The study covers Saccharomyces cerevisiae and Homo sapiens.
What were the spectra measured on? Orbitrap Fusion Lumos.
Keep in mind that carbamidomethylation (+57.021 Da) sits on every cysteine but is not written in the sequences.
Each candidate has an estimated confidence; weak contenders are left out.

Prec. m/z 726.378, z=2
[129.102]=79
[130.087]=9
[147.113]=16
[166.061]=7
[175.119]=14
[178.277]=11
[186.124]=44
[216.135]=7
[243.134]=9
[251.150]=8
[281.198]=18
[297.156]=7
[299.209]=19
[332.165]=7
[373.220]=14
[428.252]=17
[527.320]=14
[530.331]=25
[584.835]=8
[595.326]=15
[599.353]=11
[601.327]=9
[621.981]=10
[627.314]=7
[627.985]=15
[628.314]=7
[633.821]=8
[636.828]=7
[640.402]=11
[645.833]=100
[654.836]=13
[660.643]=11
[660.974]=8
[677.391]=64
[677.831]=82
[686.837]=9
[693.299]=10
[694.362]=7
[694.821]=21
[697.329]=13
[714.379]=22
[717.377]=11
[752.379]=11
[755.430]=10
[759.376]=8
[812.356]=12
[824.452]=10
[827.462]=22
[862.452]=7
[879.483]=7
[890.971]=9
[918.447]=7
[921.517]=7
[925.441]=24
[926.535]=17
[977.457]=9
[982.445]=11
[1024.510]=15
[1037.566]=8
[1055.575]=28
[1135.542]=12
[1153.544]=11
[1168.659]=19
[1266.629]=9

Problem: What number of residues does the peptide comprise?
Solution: 13 residues.

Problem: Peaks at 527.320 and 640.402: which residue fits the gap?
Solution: Observed 113.082, residue mass 113.084, matched to leucine or isoleucine (L/I).

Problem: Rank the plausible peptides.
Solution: GKIEVLDS[Phospho]PASKK [98%]

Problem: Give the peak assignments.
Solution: {"y1-H2O": 129.102, "prec-H3PO4++": 677.391, "b2": 186.124, "y10-H3PO4": 1055.575, "y5": 530.331, "y8": 925.441, "y8-H3PO4": 827.462, "y7-H3PO4": 714.379, "y11-H3PO4": 1168.659, "b3": 299.209, "b3-H2O": 281.198, "b4": 428.252, "y9-H3PO4": 926.535, "y1": 147.113, "y9": 1024.510, "b5": 527.320, "y6": 697.329, "y7": 812.356, "y10-H2O": 1135.542, "y10": 1153.544, "prec-H2O++": 717.377, "y6-H3PO4": 599.353, "b6": 640.402, "b8-H3PO4": 824.452, "b7": 755.430, "internal IE": 243.134, "y11": 1266.629, "y1-NH3": 130.087, "y11++": 633.821, "y11-H3PO4++": 584.835, "internal SK": 216.135}

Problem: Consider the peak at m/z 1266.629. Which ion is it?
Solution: m/z 1266.629, ion y11, the last 11 residues (IEVLDSPASKK), charge 1+.

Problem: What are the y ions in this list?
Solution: y1, y5, y6, y7, y8, y9, y10 and y11.